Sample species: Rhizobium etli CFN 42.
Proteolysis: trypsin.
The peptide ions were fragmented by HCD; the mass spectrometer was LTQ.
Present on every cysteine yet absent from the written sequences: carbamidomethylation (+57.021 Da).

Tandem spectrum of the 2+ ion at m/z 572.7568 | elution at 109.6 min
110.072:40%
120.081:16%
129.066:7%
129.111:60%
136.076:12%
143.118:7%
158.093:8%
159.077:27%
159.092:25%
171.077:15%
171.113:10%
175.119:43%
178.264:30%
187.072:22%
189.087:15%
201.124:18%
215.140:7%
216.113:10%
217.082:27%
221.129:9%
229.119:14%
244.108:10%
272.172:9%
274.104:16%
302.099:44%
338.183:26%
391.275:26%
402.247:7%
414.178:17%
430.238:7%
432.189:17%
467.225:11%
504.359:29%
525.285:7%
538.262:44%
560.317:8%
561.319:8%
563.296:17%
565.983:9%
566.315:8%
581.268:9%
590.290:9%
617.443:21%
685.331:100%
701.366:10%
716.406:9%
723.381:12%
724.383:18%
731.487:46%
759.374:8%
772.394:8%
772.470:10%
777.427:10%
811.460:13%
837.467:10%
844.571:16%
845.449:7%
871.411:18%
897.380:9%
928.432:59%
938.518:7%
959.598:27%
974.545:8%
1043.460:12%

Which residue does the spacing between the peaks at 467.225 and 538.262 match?
Taking the difference yields 71.037, in agreement with alanine (A), residue mass 71.037.

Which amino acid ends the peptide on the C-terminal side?
The residue is arginine (R).

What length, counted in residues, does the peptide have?
9 residues.

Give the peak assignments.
[(685.33, "y5"), (928.43, "y7"), (538.26, "y4"), (175.12, "y1"), (217.08, "b2"), (338.18, "y2"), (159.09, "immonium W"), (871.41, "y6"), (120.08, "immonium F"), (274.10, "b3"), (189.09, "a2"), (1043.46, "y8"), (136.08, "immonium Y"), (467.23, "y3"), (158.09, "y1-NH3")]

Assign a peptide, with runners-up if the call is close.
TDGWFAEYR
Estimated probability: 99%

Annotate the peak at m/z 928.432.
It is y7 at m/z 928.432: the last 7 residues (GWFAEYR), charge 1+.

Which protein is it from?
Hypothetical conserved protein (RHE_CH03563, Q2K4B7), residues 200 to 208.

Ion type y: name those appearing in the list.
y1, y2, y3, y4, y5, y6, y7 and y8.

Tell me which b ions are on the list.
b2 and b3.